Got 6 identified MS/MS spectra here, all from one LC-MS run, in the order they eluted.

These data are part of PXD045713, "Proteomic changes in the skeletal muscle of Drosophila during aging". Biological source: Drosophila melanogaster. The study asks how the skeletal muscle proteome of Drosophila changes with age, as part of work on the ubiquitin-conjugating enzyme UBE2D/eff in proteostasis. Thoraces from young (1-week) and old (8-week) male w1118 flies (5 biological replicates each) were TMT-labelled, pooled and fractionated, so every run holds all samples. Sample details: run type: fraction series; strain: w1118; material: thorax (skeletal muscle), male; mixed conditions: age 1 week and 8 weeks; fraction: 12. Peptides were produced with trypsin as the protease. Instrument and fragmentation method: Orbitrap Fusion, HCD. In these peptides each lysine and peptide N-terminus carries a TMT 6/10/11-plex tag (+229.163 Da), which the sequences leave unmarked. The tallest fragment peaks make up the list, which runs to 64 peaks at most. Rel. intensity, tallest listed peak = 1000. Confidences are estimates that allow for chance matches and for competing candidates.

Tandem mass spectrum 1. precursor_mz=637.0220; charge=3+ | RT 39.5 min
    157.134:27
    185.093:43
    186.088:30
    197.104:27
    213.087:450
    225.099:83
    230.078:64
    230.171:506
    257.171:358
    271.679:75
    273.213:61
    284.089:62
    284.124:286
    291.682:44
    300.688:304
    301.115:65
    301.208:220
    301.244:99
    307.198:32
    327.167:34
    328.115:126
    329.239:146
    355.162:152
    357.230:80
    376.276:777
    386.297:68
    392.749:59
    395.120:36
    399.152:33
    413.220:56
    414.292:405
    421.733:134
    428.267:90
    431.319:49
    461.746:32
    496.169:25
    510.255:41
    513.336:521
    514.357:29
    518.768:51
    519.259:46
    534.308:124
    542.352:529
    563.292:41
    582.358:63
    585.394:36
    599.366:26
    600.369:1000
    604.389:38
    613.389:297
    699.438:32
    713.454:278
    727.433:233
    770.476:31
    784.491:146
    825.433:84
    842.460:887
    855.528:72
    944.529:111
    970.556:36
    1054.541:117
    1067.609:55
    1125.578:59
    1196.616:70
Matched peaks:
185.09  internal-DP-CO
186.09  internal-AN
197.10  internal-SH-CO
213.09  internal-DP
225.10  internal-SH
230.08  internal-ND
230.17  tag ion
257.17  y2²⁺
273.21  a1
284.12  internal-PDA
291.68  y3-H2O²⁺
300.69  y3²⁺
301.12  internal-AND
301.21  b1
328.12  internal-DPD
355.16  internal-PDAA
357.23  y4²⁺
376.28  y1
386.30  a2
392.75  y5²⁺
399.15  internal-DPDA
414.29  b2
428.27  y6²⁺
513.34  y2
514.36  a3
534.31  y8²⁺
542.35  b3
582.36  y3-H2O
585.39  a4
600.37  y3
613.39  b4
699.44  a5
713.45  y4
727.43  b5
784.49  y5
825.43  b6-NH3
842.46  b6
855.53  y6
970.56  y7
1054.54  b8
1067.61  y8
1125.58  b9
1196.62  b10
Candidates, best first:
1. AIQANDPDAAISHK | firm, 99%
Precursor mass error: -1.5 ppm; Cleavages seen: 13 of 13; Protein's organism: Drosophila melanogaster

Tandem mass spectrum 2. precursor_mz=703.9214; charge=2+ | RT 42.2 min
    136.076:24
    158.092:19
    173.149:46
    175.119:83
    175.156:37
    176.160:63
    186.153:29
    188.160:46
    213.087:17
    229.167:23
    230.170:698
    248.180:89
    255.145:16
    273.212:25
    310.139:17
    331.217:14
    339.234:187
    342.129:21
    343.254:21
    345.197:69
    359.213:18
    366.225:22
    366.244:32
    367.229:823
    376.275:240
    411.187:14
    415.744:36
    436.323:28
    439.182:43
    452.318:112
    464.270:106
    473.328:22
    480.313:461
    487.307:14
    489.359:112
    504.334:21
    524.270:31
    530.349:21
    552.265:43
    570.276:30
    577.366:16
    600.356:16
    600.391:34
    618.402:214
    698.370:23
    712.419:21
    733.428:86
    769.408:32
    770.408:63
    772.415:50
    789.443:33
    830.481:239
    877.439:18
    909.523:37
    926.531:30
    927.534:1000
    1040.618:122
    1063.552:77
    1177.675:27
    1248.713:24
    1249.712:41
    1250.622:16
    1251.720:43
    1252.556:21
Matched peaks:
213.09  internal-PD
230.17  tag ion
310.14  internal-PPD
339.23  a1
342.13  internal-PDE
367.23  b1
376.28  y1
415.74  y5²⁺
439.18  internal-PPDE
452.32  a2
464.27  y6²⁺
480.31  b2
489.36  y2
552.27  internal-PPDEL
577.37  b3
600.39  y3-H2O
618.40  y3
733.43  y4
789.44  b5
830.48  y5
909.52  y6-H2O
927.53  y6
1040.62  y7
Candidates, best first:
1. HLPPDELK | firm, 99%
Precursor mass error: -3.7 ppm; Cleavages seen: 7 of 7; Protein's organism: Drosophila melanogaster

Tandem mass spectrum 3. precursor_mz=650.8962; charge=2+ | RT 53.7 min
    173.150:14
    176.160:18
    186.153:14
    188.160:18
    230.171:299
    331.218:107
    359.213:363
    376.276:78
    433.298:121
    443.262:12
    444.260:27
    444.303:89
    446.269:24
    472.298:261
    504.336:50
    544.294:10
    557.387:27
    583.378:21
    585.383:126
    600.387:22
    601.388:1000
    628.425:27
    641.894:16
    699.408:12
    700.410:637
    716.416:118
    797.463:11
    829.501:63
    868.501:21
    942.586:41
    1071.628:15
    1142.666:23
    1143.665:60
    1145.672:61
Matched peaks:
230.17  tag ion
331.22  a1
359.21  b1
376.28  y1
433.30  y2
444.30  a2
472.30  b2
504.34  y3
557.39  a3
583.38  y4-H2O
585.38  b3
601.39  y4
641.89  parent-H2O²⁺
700.41  b4
716.42  y5
797.46  b5
829.50  y6
868.50  b6
942.59  y7
Candidates, best first:
1. EIIDPAGK | firm, 99%
Precursor mass error: -2.0 ppm; Cleavages seen: 7 of 7

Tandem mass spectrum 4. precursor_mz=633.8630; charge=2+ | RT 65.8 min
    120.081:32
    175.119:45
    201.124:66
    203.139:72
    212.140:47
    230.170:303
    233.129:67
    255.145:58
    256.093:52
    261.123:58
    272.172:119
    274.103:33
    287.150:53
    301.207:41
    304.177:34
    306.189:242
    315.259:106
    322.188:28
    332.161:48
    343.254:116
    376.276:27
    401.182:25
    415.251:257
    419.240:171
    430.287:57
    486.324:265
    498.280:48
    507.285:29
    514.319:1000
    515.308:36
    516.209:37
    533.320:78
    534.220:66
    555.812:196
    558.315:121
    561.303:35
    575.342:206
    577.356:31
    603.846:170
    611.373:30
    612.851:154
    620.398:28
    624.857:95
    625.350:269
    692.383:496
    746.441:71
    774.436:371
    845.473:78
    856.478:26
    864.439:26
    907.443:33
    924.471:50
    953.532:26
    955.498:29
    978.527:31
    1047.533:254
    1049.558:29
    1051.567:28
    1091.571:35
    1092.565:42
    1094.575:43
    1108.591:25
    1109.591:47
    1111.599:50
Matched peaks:
120.08  imm(F)
175.12  y1
230.17  tag ion
255.15  y2-NH3
272.17  y2
315.26  a1
343.25  b1
430.29  b2
498.28  b6²⁺
558.32  y4-NH3
575.34  y4
577.36  b3
624.86  parent-H2O²⁺
625.35  parent-NH3²⁺
692.38  b4
907.44  y7-NH3
924.47  y7
978.53  b6-NH3
Candidates, best first:
1. ISFDFRPR | firm, 99%
Precursor mass error: +2.4 ppm; Cleavages seen: 6 of 7

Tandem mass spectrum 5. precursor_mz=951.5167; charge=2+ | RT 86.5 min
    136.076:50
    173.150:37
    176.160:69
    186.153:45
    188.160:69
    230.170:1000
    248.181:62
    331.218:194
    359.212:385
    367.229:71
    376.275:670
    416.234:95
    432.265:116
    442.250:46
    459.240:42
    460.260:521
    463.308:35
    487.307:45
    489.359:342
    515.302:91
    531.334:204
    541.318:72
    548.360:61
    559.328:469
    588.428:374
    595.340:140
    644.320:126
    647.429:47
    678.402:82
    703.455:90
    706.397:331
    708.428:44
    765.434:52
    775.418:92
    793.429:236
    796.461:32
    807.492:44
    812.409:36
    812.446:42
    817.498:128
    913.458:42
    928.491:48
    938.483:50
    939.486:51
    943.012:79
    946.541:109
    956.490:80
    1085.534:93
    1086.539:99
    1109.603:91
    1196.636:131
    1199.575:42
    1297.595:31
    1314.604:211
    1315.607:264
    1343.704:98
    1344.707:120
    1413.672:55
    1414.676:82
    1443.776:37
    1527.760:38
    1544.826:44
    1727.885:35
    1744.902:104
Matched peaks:
136.08  imm(Y)
230.17  tag ion
331.22  a1
359.21  b1
376.28  y1
432.27  a2
442.25  b2-H2O
460.26  b2
489.36  y2
531.33  a3
541.32  b3-H2O
559.33  b3
588.43  y3
678.40  a4
703.46  y4
706.40  b4
765.43  a5
775.42  b5-H2O
793.43  b5
817.50  y5
928.49  a6
938.48  b6-H2O
939.49  b6-H2O+i
946.54  y6
956.49  b6
1085.53  b7
1086.54  b7+i
1109.60  y7
1196.64  y8
1199.58  b8
1314.60  b9
1315.61  b9+i
1343.70  y9
1344.71  y9+i
1413.67  b10
1414.68  b10+i
Candidates, best first:
1. ETVFSYENDVLK | firm, 99%
Precursor mass error: +0.0 ppm; Cleavages seen: 11 of 11; Protein's organism: Drosophila melanogaster

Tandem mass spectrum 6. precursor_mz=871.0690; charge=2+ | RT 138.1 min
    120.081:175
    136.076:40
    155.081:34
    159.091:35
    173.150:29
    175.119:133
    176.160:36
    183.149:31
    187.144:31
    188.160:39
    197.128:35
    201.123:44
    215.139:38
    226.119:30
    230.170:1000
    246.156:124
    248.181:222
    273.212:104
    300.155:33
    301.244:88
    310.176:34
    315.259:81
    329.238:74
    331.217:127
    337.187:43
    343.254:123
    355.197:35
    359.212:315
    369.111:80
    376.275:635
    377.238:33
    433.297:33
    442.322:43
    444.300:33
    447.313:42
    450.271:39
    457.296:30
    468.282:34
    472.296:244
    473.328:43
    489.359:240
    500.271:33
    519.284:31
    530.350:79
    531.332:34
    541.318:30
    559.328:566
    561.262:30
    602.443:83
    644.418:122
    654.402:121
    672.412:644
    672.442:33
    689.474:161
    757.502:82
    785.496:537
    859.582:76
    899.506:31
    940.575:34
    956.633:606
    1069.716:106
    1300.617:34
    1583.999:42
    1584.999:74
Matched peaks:
155.08  internal-PG
201.12  internal-LS
230.17  tag ion
331.22  a1
355.20  internal-PGIS
359.21  b1
376.28  y1
444.30  a2
468.28  internal-PGISI
472.30  b2
489.36  y2
531.33  a3
541.32  b3-H2O
559.33  b3
602.44  y3
644.42  a4
654.40  b4-H2O
672.41  b4
672.44  y4-NH3
689.47  y4
757.50  a5
785.50  b5
859.58  y6
956.63  y7
1069.72  y8
Candidates, best first:
1. ELSLLPGISIIK | firm, 99%
Precursor mass error: +3.9 ppm; Cleavages seen: 10 of 11; Protein's organism: Drosophila melanogaster